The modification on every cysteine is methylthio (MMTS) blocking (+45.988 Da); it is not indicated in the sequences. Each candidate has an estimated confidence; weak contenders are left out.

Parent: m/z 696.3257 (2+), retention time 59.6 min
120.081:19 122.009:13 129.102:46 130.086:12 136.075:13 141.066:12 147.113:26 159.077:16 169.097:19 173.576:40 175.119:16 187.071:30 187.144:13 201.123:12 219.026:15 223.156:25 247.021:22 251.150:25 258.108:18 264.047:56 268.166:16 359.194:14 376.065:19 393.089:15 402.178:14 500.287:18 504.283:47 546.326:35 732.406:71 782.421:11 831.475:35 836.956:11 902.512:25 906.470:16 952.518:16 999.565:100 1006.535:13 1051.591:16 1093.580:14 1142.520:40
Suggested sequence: CNEPAVWSQLAK
How sure: 99%
Modifications: only the fixed ones
Chemical formula: C60H94N16O18S2
Monoisotopic mass: 1390.6373 Da
Error: -0.4 ppm
Bonds covered: 7 of 11
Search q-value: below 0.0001
Order not fixed by the main ion series: C1-N2, S8-A11
Ion assignments: y9 999.565, y6 732.406, b2 264.047, y1-H2O 129.102, y5 546.326, y7 831.475, y1 147.113, y8 902.512, b2-NH3 247.021, PA internal 169.097, b3-NH3 376.065, y9++ 500.287, PAV internal 268.166, b3 393.089, WSQ internal 402.178, a1 122.009, y2-NH3 201.123, y1-NH3 130.086

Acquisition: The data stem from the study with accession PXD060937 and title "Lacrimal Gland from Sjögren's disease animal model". Source species: Mus musculus. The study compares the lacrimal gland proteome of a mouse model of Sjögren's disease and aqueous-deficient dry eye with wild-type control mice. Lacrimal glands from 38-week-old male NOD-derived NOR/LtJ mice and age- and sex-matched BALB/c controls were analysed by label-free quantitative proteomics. Sample details: material: lacrimal gland; strain: NOR/LtJ (NOD-derived); health: Sjögren's disease model (dry eye); time: 38 weeks of age; extract: urea lysate, S-Trap tryptic digest. The proteins had been digested by trypsin. Acquisition details: instrument Orbitrap Fusion ETD, fragmentation HCD.